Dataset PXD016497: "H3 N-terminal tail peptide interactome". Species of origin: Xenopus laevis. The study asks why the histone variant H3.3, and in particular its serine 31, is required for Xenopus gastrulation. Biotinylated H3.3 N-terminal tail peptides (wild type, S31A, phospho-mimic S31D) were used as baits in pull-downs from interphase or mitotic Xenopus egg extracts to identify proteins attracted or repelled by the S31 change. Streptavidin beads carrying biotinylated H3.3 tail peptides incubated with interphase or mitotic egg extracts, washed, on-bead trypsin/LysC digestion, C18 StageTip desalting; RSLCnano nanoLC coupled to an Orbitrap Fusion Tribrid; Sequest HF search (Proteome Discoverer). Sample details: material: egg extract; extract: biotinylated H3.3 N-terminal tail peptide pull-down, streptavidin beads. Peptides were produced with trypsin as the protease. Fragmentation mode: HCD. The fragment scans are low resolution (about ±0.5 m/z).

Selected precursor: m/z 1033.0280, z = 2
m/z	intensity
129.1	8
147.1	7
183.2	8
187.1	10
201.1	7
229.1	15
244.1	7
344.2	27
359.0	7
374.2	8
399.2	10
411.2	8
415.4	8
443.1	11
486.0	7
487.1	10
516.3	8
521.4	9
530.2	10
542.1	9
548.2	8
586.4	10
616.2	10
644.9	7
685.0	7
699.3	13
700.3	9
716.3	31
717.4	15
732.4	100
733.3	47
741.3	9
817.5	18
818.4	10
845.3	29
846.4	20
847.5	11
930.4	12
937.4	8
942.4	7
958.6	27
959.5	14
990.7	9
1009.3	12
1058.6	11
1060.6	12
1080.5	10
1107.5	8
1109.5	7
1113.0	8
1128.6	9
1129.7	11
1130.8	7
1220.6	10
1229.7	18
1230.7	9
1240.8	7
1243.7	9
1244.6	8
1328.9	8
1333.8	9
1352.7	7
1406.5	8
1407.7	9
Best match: DLDVSEYDAVIIPGGFGVAK
How sure: confident
Could also be: none close
Elemental formula: C94H145N21O31; Calculated monoisotopic mass: 2064.0415 Da; Intensity explained: 47%; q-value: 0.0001; Observed mass: 2064.041 Da; Residues whose order the peaks leave open: D1-L2, E6-Y7, A9-V10, P13-G15, G17-A19
Fragment matches: y1+ 147.1, y4+ 374.2, y5+ 521.4, y8+ 732.4, y9+ 845.3, y10+ 958.6, y12+ 1128.6, y13+ 1243.7, b2+ 229.1, b3+ 344.2, b4+ 443.1, b5+ 530.2, b8+ 937.4, b10+ 1107.5, b11+ 1220.6, y1-H2O+ 129.1, y8+ isotope 733.3, y9+ isotope 846.4, y10+ isotope 959.5, y13+ isotope 1244.6